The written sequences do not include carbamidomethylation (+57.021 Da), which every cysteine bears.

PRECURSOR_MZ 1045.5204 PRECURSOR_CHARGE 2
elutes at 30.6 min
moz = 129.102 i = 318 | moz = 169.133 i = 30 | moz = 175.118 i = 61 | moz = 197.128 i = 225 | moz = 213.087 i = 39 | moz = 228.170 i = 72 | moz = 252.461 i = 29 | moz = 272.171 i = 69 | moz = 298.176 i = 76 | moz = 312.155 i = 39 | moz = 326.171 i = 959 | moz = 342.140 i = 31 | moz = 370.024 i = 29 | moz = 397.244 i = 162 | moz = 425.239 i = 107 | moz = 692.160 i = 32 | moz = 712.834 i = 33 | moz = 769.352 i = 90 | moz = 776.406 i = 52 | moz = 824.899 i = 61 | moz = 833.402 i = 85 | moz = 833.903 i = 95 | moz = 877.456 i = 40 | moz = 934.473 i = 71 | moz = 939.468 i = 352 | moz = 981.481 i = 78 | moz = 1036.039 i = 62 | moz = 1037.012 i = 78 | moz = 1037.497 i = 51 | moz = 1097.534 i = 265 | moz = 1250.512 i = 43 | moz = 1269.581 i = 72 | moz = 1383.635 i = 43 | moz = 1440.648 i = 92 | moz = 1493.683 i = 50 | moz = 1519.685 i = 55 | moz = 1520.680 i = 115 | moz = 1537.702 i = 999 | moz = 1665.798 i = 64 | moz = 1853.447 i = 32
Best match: (+26)-LGEVKPGNGDYGTSTYHIR 90%
Modifications: an acetaldehyde adduct on the N-terminus; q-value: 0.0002; Precursor neutral mass: 2089.026 Da
Fragment annotation:
moz = 129.102 i = 318 ann = unknown | moz = 169.133 i = 30 ann = a2 | moz = 175.118 i = 61 ann = y1 | moz = 197.128 i = 225 ann = b2 | moz = 213.087 i = 39 ann = unknown | moz = 228.170 i = 72 ann = int VK | moz = 252.461 i = 29 ann = unknown | moz = 272.171 i = 69 ann = unknown | moz = 298.176 i = 76 ann = a3 | moz = 312.155 i = 39 ann = unknown | moz = 326.171 i = 959 ann = b3 | moz = 342.140 i = 31 ann = unknown | moz = 370.024 i = 29 ann = unknown | moz = 397.244 i = 162 ann = a4 | moz = 425.239 i = 107 ann = b4 | moz = 692.160 i = 32 ann = unknown | moz = 712.834 i = 33 ann = unknown | moz = 769.352 i = 90 ann = y14^2 | moz = 776.406 i = 52 ann = y6 | moz = 824.899 i = 61 ann = y15-NH3^2 | moz = 833.402 i = 85 ann = b16^2 | moz = 833.903 i = 95 ann = b16^2 M+1 | moz = 877.456 i = 40 ann = y7 | moz = 934.473 i = 71 ann = y8 | moz = 939.468 i = 352 ann = unknown | moz = 981.481 i = 78 ann = unknown | moz = 1036.039 i = 62 ann = unknown | moz = 1037.012 i = 78 ann = precursor-NH3^2 | moz = 1037.497 i = 51 ann = unknown | moz = 1097.534 i = 265 ann = y9 | moz = 1250.512 i = 43 ann = unknown | moz = 1269.581 i = 72 ann = y11 | moz = 1383.635 i = 43 ann = y12 | moz = 1440.648 i = 92 ann = y13 | moz = 1493.683 i = 50 ann = unknown | moz = 1519.685 i = 55 ann = y14-H2O | moz = 1520.680 i = 115 ann = y14-NH3 | moz = 1537.702 i = 999 ann = y14 | moz = 1665.798 i = 64 ann = b16 | moz = 1853.447 i = 32 ann = unknown

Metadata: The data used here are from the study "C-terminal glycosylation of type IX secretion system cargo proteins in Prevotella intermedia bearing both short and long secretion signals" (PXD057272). Organism of origin: Prevotella intermedia ATCC 25611 = DSM 20706. Conditions of this sample: strain: ATCC 25611; medium: brain-heart infusion and tryptic soy broth with hemin, vitamin K and cysteine; time: 24 h growth. The peptides result from digestion with trypsin. MS/MS acquired on Orbitrap Fusion Lumos.